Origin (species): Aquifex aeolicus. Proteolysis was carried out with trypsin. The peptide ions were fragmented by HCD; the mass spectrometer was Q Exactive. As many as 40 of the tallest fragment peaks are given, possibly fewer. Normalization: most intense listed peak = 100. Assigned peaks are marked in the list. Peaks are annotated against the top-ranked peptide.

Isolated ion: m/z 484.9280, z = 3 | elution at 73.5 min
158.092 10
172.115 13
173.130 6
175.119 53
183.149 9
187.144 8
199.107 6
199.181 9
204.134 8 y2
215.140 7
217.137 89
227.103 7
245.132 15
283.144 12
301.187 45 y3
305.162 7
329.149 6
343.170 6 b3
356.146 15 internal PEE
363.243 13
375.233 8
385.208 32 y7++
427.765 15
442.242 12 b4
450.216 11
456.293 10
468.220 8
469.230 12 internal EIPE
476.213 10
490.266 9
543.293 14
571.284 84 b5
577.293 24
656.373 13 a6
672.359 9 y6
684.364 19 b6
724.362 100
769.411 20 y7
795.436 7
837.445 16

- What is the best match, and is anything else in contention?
  RGEVEIPEEIPGK - almost certain
Further peaks fit a co-eluting peptide: MIFSDTVR, 2+, precursor 484.75. Ions: y1 175.12, b2 245.13, y3 375.23, y4 490.27, y5 577.29, y6 724.36, y7 837.45